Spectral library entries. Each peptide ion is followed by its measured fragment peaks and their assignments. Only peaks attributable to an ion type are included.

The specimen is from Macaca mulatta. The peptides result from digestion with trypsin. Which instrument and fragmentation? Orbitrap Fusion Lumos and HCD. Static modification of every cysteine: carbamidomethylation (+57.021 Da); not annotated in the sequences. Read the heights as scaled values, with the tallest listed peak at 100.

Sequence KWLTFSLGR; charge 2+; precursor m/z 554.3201
120.081 16 F immonium
159.092 17 W immonium
175.119 7 y1
298.156 22 b2-NH3
315.182 6 b2
400.273 4 a3
428.265 6 b3
432.258 10 y4
545.812 15 prec-NH3^2+
579.326 15 y5
680.374 59 y6
793.458 100 y7
979.536 74 y8
Chance of being right: 99%

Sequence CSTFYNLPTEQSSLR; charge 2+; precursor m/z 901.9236
175.119 5 y1
220.075 4 a2
221.129 3 TF-CO internal
230.059 4 b2-H2O
248.070 9 b2
249.124 2 TF internal
278.114 3 YN internal
311.141 2 FY internal
331.108 21 b3-H2O
349.118 11 b3
391.200 2 YNL internal
462.268 3 y4
468.189 3 a4
478.176 6 b4-H2O
496.186 2 b4
590.327 7 y5
719.370 3 y6
773.300 2 b6
820.415 4 y7
886.379 3 b7
899.456 4 y8-H2O
917.469 100 y8
1030.551 19 y9
1127.577 3 y10-NH3
1144.596 32 y10
1290.645 2 y11-NH3
1307.658 27 y11
1454.728 9 y12
1555.772 3 y13
Chance of being right: 99%